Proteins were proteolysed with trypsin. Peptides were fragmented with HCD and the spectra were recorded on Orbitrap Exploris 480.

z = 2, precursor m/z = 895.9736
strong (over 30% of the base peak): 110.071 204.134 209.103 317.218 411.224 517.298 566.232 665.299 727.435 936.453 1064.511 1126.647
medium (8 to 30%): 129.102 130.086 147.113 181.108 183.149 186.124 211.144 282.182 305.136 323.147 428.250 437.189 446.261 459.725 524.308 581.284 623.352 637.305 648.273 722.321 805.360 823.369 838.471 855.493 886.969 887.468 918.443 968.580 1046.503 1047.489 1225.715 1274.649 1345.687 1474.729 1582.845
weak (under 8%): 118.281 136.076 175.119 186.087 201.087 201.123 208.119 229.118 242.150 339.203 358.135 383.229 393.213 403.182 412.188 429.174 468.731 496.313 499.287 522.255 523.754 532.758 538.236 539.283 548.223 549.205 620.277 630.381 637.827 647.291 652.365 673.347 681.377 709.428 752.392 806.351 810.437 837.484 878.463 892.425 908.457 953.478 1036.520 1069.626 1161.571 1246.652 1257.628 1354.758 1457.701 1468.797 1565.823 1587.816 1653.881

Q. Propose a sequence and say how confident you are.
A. HANNEVGTIQPIAEIGK
Match probability: 99%

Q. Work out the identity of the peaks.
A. [(110.071, "imm H"), (129.102, "y1-H2O"), (130.086, "y1-NH3"), (147.113, "y1"), (181.108, "a2"), (183.149, "int PI-CO"), (186.087, "int AN"), (186.124, "y2-H2O"), (201.087, "int AE"), (201.123, "int EV-CO"), (204.134, "y2"), (209.103, "b2"), (211.144, "int PI"), (229.118, "int EV"), (242.150, "int IQ"), (282.182, "int PIA"), (305.136, "b3-H2O"), (317.218, "y3"), (323.147, "b3"), (339.203, "int IQP"), (358.135, "int NNE"), (403.182, "b8-H2O 2+"), (411.224, "int PIAE"), (412.188, "b8 2+"), (428.250, "y8 2+"), (429.174, "int ANNE"), (437.189, "b4"), (446.261, "y4"), (459.725, "b9-H2O 2+"), (468.731, "b9 2+"), (499.287, "y5-H2O"), (517.298, "y5"), (523.754, "b10-H2O 2+"), (524.308, "int PIAEI"), (532.758, "b10 2+"), (538.236, "a5"), (548.223, "b5-H2O"), (549.205, "b5-NH3"), (566.232, "b5"), (581.284, "b11 2+"), (630.381, "y6"), (637.305, "a6"), (637.827, "b12 2+"), (647.291, "b6-H2O"), (648.273, "b6-NH3"), (665.299, "b6"), (673.347, "b13 2+"), (709.428, "y7-H2O"), (722.321, "b7"), (727.435, "y7"), (805.360, "b8-H2O"), (823.369, "b8"), (837.484, "y8-H2O"), (838.471, "y8-NH3"), (855.493, "y8"), (886.969, "precursor-H2O 2+"), (887.468, "precursor-NH3 2+"), (908.457, "a9"), (918.443, "b9-H2O"), (936.453, "b9"), (968.580, "y9"), (1036.520, "a10"), (1046.503, "b10-H2O"), (1047.489, "b10-NH3"), (1064.511, "b10"), (1069.626, "y10"), (1126.647, "y11"), (1161.571, "b11"), (1225.715, "y12"), (1246.652, "a12"), (1257.628, "b12-NH3"), (1274.649, "b12"), (1345.687, "b13"), (1354.758, "y13"), (1457.701, "b14-NH3"), (1468.797, "y14"), (1474.729, "b14"), (1565.823, "y15-NH3"), (1582.845, "y15"), (1587.816, "b15"), (1653.881, "y16")]

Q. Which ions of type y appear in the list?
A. y1, y2, y3, y4, y5, y6, y7, y8, y9, y10, y11, y12, y13, y14, y15 and y16.

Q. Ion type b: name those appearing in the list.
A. b2, b3, b4, b5, b6, b7, b8, b9, b10, b11, b12, b13, b14 and b15.

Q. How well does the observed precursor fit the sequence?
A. m/z (calc) = 895.9734; error = +0.2 ppm.